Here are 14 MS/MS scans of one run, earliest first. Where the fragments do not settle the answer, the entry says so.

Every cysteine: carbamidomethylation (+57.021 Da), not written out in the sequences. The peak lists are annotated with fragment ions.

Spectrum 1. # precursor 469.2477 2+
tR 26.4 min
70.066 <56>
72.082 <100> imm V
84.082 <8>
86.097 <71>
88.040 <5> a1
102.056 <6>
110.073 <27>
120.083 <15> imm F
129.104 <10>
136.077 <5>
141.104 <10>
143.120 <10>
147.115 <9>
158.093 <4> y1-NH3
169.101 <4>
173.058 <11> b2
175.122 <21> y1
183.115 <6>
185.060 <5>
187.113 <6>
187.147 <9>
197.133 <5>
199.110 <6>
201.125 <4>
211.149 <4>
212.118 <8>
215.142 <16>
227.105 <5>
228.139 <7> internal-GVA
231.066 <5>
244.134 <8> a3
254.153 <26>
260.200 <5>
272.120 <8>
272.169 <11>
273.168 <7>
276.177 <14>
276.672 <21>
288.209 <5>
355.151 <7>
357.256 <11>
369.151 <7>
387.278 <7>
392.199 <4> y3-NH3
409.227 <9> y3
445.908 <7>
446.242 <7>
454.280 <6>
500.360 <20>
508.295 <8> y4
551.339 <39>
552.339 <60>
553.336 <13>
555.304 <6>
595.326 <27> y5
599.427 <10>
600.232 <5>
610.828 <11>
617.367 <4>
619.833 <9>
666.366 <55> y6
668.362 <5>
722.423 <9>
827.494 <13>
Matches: {"DGVASVSFR": "99%"}
Modifications: none
Theoretical neutral mass: 936.4665 Da
Protein: 17S U2 SnRNP complex component HTATSF1 (HTATSF1, O43719)
Measured neutral mass: 936.481 Da
Specificity: one end was not made by the enzyme

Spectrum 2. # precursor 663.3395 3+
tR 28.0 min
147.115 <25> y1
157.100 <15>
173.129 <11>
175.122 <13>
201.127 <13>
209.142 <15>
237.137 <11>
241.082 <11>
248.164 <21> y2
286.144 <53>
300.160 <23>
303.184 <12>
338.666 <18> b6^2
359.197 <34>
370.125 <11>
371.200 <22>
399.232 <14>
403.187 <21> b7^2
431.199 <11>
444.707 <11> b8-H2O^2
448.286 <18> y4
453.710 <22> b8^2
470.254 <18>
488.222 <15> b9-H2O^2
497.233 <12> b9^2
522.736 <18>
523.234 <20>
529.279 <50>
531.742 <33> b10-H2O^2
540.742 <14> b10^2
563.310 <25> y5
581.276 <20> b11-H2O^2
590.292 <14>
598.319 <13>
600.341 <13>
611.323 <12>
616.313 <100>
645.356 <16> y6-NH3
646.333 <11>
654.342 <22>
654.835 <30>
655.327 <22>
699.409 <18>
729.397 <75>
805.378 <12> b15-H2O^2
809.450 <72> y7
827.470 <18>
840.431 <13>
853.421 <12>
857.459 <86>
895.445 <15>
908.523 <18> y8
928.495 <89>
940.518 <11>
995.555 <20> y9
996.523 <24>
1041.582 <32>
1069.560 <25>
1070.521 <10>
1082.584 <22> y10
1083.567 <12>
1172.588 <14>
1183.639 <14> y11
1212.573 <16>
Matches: {"SNHSLHETSSVFVDSLTK": "99%"}
Modifications: none
Theoretical neutral mass: 1986.9647 Da
Protein: Filamin-A (FLNA, P21333)
Measured neutral mass: 1986.997 Da
Specificity: one end was not made by the enzyme

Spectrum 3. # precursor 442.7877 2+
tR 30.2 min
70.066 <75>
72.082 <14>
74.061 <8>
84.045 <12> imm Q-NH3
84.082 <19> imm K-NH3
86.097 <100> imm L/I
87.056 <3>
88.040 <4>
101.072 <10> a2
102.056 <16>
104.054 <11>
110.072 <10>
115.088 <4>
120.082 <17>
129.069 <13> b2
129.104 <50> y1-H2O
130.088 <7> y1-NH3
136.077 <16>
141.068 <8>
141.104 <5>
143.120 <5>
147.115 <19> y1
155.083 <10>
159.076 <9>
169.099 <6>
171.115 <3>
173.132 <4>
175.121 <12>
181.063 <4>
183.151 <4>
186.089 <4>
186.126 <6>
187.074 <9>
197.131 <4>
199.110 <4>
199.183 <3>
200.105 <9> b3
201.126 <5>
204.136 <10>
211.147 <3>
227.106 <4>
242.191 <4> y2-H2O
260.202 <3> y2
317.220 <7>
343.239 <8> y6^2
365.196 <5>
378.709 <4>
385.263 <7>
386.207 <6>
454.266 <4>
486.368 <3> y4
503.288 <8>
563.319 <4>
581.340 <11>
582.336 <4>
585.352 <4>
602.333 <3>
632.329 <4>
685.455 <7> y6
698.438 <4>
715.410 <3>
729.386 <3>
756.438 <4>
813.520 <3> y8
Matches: {"AGAAQILLK": "65%"}
Measured neutral mass: 883.561 Da

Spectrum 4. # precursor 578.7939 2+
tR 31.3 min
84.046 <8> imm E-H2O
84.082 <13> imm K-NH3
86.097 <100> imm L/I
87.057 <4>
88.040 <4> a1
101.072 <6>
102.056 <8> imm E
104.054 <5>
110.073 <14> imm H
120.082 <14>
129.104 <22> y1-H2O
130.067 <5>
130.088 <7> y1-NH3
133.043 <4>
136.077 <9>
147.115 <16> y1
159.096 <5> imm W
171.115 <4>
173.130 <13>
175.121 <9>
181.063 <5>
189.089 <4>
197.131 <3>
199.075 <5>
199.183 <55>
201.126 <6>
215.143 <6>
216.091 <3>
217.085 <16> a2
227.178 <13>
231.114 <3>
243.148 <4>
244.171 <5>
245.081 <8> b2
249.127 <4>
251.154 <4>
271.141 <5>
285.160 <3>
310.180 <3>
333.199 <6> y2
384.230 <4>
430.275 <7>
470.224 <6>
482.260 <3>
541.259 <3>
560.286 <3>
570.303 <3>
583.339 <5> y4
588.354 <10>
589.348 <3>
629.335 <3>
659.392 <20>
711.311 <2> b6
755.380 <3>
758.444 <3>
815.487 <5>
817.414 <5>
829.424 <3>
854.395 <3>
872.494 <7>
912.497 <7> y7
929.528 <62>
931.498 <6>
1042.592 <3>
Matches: {"DEDTIHIWK": "40%"}
Measured neutral mass: 1155.573 Da

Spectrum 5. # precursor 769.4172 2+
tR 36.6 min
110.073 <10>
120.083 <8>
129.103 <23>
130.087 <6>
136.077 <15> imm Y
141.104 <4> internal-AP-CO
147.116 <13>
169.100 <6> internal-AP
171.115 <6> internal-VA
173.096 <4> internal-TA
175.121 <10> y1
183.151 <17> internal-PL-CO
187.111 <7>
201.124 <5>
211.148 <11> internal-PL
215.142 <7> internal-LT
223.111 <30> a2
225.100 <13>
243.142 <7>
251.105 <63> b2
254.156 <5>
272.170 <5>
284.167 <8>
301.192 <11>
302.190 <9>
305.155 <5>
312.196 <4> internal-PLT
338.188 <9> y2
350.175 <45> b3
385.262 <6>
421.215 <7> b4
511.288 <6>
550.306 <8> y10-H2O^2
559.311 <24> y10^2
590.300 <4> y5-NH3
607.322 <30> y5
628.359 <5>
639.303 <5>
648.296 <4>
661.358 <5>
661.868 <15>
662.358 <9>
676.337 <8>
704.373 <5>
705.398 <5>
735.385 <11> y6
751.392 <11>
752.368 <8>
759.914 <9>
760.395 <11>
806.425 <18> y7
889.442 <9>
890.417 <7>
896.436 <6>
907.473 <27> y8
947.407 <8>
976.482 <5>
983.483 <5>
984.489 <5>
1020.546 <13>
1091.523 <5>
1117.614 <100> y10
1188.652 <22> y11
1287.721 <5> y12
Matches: {"SYVAPLTAQPATYR": "99%"}
Modifications: none
Theoretical neutral mass: 1536.7936 Da
Protein: RNA-binding protein 14 (RBM14, Q96PK6)
Measured neutral mass: 1536.820 Da
Specificity: one end was not made by the enzyme

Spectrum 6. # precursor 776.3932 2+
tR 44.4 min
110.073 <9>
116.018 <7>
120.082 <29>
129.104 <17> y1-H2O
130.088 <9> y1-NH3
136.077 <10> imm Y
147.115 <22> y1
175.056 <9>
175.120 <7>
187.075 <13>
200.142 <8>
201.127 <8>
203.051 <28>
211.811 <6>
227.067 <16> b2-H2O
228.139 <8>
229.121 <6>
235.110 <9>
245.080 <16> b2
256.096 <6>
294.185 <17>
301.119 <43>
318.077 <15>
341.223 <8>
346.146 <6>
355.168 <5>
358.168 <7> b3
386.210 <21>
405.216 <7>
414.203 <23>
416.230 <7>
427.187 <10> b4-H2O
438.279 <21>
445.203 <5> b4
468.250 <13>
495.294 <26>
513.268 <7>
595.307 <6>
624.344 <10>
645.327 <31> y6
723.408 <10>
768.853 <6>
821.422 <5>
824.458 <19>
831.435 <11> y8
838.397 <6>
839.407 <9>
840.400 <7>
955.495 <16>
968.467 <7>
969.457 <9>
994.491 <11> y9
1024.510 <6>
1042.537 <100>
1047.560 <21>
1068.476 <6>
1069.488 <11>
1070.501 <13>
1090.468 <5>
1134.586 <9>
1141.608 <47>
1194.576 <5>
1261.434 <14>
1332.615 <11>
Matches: {"DELSLYSVPEGQSK": "90%"}
Modifications: none
Theoretical neutral mass: 1550.7464 Da
Protein: MICOS complex subunit MIC26 (APOO, Q9BUR5)
Measured neutral mass: 1550.772 Da
Specificity: one end was not made by the enzyme

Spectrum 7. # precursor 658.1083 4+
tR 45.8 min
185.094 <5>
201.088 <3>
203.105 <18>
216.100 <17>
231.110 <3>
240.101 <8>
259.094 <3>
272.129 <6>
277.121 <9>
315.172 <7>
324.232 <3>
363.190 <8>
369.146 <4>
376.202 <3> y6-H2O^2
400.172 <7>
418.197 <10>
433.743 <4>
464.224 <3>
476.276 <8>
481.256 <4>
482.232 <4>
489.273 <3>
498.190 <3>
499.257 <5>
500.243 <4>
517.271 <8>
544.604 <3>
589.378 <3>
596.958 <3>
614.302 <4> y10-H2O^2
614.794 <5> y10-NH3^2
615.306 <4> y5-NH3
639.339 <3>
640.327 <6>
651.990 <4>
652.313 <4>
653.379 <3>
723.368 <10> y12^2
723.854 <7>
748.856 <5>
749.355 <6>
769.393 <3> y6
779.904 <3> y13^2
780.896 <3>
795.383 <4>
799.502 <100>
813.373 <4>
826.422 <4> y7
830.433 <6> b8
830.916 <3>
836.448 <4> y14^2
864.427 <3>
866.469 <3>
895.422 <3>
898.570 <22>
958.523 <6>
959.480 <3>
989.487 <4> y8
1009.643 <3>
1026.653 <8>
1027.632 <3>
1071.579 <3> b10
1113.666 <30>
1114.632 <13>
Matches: {"KPGVVYEGQLISIQQYGHQEVTR": "80%"}
Measured neutral mass: 2628.404 Da

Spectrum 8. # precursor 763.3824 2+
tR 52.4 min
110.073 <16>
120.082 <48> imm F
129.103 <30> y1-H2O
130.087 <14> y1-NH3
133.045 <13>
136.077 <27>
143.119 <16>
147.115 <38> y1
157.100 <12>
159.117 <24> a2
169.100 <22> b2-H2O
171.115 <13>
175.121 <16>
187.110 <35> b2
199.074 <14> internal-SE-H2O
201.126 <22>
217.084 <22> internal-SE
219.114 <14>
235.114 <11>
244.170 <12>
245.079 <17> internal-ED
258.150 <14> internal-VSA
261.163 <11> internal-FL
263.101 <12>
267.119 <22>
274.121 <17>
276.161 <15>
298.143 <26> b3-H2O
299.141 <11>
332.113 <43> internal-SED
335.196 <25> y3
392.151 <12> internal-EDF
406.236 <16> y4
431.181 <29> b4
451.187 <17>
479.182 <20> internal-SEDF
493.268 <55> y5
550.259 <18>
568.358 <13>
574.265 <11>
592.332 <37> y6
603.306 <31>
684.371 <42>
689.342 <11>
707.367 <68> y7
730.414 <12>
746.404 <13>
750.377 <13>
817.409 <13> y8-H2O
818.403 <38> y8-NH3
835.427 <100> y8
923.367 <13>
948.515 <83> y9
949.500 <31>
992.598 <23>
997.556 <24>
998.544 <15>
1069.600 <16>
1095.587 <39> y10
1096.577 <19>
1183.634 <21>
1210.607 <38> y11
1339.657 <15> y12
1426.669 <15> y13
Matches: {"VSEDFLQDVSASTK": "99%"}
Modifications: none
Theoretical neutral mass: 1524.7308 Da
Protein: Poly [ADP-ribose] polymerase 1 (PARP1, P09874)
Measured neutral mass: 1524.750 Da
Specificity: one end was not made by the enzyme

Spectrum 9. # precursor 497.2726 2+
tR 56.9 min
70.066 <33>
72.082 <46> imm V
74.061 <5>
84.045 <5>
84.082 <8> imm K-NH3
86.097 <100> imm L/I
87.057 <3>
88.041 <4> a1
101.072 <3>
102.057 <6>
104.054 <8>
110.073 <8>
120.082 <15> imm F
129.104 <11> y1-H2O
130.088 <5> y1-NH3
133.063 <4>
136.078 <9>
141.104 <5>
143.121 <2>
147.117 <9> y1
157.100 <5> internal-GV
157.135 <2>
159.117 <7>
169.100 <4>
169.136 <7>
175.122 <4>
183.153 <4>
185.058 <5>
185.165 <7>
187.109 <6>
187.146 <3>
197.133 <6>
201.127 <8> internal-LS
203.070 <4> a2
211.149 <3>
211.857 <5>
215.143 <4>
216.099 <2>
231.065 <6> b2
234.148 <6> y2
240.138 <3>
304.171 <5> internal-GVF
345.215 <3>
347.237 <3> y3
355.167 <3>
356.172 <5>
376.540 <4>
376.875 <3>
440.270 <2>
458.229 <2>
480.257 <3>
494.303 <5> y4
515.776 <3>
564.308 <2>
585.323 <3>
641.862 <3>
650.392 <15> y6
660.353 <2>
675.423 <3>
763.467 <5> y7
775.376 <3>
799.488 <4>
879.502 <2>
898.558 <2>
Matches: {"DDIGVFLSK": "60%"}
Measured neutral mass: 992.531 Da

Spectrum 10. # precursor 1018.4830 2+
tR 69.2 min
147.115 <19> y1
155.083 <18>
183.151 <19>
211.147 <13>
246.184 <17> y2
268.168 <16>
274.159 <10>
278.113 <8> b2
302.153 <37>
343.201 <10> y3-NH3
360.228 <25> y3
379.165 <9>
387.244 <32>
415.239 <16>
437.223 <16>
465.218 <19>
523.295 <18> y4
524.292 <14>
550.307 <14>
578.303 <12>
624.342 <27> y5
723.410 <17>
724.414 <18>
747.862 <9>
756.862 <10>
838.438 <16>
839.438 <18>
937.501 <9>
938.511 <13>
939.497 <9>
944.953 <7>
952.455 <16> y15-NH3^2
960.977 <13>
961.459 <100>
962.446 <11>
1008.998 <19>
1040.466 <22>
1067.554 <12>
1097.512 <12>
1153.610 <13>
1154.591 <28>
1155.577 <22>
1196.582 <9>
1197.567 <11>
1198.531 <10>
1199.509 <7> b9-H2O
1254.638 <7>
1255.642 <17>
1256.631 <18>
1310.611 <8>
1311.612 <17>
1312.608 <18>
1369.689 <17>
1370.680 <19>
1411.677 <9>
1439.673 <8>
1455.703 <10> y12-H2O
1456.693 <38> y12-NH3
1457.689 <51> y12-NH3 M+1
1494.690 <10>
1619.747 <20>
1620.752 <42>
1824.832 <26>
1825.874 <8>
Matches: {"NYFHYNQSYPPTYNVK at M+1": "75%"}
Measured neutral mass: 2034.951 Da (M+1 peak)

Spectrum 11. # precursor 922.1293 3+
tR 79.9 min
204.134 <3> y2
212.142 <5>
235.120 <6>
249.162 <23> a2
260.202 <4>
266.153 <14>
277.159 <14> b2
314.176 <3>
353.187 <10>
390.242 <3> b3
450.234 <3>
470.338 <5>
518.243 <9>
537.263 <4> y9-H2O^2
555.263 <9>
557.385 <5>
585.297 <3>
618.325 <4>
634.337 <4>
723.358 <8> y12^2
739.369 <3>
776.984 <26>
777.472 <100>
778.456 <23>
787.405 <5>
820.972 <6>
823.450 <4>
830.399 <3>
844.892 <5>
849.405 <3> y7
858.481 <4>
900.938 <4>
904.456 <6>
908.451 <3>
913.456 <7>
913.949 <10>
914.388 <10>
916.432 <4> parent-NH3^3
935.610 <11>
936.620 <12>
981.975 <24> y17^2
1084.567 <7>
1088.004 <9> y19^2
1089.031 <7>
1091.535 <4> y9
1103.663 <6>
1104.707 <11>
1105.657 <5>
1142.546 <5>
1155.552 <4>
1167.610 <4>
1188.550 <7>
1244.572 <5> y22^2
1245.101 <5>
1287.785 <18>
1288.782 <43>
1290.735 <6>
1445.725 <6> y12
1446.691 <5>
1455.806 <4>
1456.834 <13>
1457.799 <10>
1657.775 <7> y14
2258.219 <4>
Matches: {"YILAEPDPHAPDPEKLELDCWAGK": "85%"}
Modifications: only the fixed ones
Theoretical neutral mass: 2763.3214 Da
Protein: Set1/Ash2 histone methyltransferase complex subunit ASH2 (ASH2L, Q9UBL3)
Measured neutral mass: 2763.366 Da

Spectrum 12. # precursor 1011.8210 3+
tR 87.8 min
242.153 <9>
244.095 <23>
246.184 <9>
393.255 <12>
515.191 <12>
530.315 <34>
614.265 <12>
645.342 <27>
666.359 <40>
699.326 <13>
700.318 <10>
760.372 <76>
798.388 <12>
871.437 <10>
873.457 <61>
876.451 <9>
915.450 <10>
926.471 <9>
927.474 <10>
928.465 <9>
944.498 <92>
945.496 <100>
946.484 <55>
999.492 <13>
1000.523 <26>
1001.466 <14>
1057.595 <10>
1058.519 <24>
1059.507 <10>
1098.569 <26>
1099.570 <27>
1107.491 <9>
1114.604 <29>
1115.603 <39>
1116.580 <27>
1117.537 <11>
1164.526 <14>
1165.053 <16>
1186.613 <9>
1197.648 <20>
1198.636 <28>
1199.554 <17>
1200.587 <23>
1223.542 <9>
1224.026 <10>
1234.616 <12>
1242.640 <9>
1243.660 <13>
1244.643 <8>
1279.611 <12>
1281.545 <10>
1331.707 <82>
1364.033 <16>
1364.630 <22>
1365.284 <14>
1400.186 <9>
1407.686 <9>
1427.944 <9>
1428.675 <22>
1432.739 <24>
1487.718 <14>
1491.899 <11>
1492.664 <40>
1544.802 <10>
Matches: not identified
Measured neutral mass: 3032.441 Da

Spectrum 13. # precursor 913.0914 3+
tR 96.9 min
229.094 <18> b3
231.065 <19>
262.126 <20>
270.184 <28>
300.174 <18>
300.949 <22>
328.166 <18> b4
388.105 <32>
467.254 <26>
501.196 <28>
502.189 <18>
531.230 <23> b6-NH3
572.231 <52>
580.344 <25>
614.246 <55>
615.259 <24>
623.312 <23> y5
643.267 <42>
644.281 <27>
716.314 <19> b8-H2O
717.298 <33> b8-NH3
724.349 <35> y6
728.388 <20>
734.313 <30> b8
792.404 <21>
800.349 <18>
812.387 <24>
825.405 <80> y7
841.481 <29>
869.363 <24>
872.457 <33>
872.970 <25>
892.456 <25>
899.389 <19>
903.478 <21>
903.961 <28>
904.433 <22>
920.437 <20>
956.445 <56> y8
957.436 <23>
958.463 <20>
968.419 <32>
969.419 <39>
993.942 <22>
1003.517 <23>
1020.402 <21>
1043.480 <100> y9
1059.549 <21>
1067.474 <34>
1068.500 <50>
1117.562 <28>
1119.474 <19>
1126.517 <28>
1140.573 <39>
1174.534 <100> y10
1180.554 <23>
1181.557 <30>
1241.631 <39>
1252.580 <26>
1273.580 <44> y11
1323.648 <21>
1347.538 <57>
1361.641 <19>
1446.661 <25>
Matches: {"GGNVGYGEP(ox)SDQADVVMSMTTDDFVK at M+2": "85%"}
Modifications: oxidation on P9
Theoretical neutral mass: 2734.1738 Da
Protein: Hydroxysteroid dehydrogenase-like protein 2 (HSDL2, Q6YN16)
Measured neutral mass: 2736.252 Da (M+2 peak)

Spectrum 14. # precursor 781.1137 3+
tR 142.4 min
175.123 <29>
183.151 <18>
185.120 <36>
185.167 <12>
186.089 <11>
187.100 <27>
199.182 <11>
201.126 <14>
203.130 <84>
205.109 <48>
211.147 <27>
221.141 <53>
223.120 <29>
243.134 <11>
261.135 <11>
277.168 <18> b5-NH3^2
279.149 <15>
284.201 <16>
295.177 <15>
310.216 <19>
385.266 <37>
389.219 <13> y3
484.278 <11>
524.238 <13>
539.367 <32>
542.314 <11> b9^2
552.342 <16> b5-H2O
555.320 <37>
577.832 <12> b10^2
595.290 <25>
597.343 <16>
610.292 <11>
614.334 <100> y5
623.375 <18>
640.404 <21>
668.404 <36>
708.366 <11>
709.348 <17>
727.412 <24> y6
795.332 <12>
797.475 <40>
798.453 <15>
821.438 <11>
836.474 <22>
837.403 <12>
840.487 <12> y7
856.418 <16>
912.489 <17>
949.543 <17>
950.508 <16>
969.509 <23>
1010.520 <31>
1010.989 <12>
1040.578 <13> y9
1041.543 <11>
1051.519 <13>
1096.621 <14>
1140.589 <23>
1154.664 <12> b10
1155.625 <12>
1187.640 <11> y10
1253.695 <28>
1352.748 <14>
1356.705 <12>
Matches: {"LALK(carb)TIDWVAFAEIIPQNQK": "30%", "(carb)-LALKTIDWVAFAEIIPQNQK": "5%"}
Measured neutral mass: 2340.319 Da

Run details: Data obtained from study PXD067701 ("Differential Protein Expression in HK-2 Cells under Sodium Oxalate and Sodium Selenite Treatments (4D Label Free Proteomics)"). Species sampled: Homo sapiens. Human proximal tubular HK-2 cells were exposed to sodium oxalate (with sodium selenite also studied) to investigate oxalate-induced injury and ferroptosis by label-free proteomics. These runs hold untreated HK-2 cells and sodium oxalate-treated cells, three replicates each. Experimental condition: strain: HK-2; material: cells; treatment: sodium oxalate. Proteins were subjected to digestion with trypsin. Fragment spectra were generated by HCD and measured on Q Exactive.